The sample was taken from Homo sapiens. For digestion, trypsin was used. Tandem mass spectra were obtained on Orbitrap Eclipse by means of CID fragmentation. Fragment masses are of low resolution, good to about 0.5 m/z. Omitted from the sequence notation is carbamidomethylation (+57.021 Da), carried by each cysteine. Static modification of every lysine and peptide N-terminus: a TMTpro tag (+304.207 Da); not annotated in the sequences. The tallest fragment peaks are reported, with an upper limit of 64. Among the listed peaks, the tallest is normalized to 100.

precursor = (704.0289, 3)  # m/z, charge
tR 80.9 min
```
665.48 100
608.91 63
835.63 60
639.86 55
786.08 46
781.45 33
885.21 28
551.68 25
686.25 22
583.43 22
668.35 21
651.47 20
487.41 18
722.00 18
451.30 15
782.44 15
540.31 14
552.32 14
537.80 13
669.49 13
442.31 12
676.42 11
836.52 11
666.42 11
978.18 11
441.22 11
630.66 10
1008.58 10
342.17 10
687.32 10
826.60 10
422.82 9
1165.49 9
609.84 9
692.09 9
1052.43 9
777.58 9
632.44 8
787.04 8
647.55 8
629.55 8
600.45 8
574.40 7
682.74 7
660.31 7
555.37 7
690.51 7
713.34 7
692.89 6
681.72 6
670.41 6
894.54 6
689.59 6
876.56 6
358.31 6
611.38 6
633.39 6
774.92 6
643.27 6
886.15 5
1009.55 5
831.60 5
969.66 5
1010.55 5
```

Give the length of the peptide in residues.
Number of residues: 14.

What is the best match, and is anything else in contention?
1) HLCEEENLLQVVWH, 0.99

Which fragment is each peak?
342.17 [y2], 358.31 [b3++], 422.82 [b4++], 441.22 [y3], 442.31 [b1], 487.41 [b5++], 540.31 [y4], 551.68 [b6++], 555.37 [b2], 608.91 [b7++], 665.48 [b8++], 668.35 [y5], 722.00 [b9++], 781.45 [y6], 782.44 [y6 13C], 786.08 [b10++], 835.63 [b11++], 885.21 [b12++], 894.54 [y7], 978.18 [b13++], 1008.58 [y8], 1009.55 [y8 13C]

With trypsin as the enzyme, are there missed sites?
There are none.

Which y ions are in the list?
y2, y3, y4, y5, y6, y7 and y8.

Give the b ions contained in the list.
b1, b2, b3, b4, b5, b6, b7, b8, b9, b10, b11, b12 and b13.